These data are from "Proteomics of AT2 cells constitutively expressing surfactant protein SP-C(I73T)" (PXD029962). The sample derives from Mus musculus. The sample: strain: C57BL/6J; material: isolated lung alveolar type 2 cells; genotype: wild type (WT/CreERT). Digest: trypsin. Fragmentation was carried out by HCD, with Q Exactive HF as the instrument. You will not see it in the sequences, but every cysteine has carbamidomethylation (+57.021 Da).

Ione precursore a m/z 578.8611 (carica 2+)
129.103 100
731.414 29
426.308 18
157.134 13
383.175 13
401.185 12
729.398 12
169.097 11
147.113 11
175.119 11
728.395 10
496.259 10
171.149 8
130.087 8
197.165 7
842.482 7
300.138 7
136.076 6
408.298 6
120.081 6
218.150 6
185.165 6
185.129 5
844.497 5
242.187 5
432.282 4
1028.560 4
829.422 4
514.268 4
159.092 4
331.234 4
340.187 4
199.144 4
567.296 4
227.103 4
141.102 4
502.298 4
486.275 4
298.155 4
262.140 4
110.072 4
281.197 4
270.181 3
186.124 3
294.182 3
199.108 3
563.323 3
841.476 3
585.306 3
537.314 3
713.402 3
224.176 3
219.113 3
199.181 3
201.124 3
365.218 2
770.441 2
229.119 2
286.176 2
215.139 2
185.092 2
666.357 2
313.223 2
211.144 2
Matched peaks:
147.113  y1 +K
218.150  y2 +A
331.234  y3 +I
432.282  y4 +T
563.323  y5 +M
731.414  y7 +PA
844.497  y8 +I
185.129  b2 +AL
313.223  b3 +K
426.308  b4 +I
129.103  y1-18
130.087  y1-17
201.124  y2-17
713.402  y7-18
408.298  b4-18
157.134  a2
286.176  int. TIA
300.138  int. PAM
401.185  int. PAMT
514.268  int. PAMTI
585.306  int. PAMTIA
Top candidate: ALKIPAMTIAK - 0.99
Modifications: none | Chemical formula: C53H97N13O13S | Precursor mass error: +2.3 ppm | Bonds covered: 8 of 10 | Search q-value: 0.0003 | From protein: 60 kDa heat shock protein, mitochondrial (Hspd1, P63038) | Order not shown by the fragments: A1-L2, P5-A6